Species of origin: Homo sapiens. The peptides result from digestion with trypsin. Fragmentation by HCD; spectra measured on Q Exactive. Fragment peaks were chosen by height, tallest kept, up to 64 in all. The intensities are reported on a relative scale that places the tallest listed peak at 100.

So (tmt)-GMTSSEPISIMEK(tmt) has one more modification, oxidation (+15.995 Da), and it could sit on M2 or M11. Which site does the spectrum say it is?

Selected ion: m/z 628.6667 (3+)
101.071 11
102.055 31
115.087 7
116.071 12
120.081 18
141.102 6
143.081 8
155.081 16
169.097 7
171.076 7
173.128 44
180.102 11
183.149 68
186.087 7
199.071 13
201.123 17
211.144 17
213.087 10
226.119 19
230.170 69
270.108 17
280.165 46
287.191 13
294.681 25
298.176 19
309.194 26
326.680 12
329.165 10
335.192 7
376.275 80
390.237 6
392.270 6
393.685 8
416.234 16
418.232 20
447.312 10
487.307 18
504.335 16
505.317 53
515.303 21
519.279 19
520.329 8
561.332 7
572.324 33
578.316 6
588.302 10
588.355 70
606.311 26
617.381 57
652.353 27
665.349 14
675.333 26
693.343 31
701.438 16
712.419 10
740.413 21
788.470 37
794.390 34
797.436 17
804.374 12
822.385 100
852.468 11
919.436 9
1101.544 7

Checked against y3 at 652.353, b5 at 693.343 and b6 at 822.385: M11 fits, no fit for M2. The site turns out to be M11: (tmt)-GMTSSEPISIM(ox)EK(tmt).

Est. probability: 99%
Ion assignments: 822.39: b6, 376.28: y1, 588.36: y3-64, 230.17: tag ion, 505.32: y2, 280.17: int. PIS-18, 788.47: y5-64, 794.39: a6, 693.34: b5, 102.06: Imm-E, 652.35: y3, 606.31: b4, 675.33: b5-18, 294.68: y3-64^2, 418.23: b2, 298.18: int. PIS, 519.28: b3, 487.31: y2-18, 701.44: y4-64, 665.35: a5, 287.19: b1, 804.37: b6-18, 326.68: y3^2, 852.47: y5, 588.30: b4-18, 919.44: b7, 1101.54: b9-18, 390.24: a2, 578.32: a4